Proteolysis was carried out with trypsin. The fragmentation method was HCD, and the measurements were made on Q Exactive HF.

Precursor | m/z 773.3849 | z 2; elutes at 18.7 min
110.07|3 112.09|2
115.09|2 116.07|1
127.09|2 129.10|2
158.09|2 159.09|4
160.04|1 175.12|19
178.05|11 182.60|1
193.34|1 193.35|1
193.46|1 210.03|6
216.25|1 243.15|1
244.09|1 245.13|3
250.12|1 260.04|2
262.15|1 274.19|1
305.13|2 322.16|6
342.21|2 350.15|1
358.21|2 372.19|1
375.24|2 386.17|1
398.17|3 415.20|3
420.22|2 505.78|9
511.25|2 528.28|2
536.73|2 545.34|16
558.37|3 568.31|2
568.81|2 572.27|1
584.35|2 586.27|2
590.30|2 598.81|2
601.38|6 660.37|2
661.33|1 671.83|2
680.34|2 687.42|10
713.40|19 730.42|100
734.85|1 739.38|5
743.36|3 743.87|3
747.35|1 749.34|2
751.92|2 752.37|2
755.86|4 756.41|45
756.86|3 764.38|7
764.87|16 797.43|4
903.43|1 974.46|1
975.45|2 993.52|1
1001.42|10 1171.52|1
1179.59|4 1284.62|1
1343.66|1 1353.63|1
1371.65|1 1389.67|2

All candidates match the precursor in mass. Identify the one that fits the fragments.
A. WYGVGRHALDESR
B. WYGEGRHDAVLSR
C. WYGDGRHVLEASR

B
Count of matched b and y ions: 7 for A, 17 for B and 7 for C.

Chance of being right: 0.99
Fragment annotation: y1 at 175.12, y5 at 545.34, precursor-NH3(2+) at 764.87, b8 at 1001.42, y9(2+) at 505.78, precursor-H2O(2+) at 764.38, a2 at 322.16, y7 at 797.43, y11-NH3 at 1179.59, immonium W at 159.09, immonium H at 110.07, y2-NH3 at 245.13, y1-NH3 at 158.09, b9(2+) at 536.73, y11-NH3(2+) at 590.30, b6 at 749.34, y3 at 375.24, y12(2+) at 680.34, y3-NH3 at 358.21, immonium R-NH3 at 112.09, y6 at 660.37, b10(2+) at 586.27, y12-NH3(2+) at 671.83, y11(2+) at 598.81, y2 at 262.15, b10 at 1171.52, b12 at 1371.65, int. GEG at 244.09, a12 at 1343.66, b12-H2O at 1353.63, b2 at 350.15, y9-NH3 at 993.52, b11 at 1284.62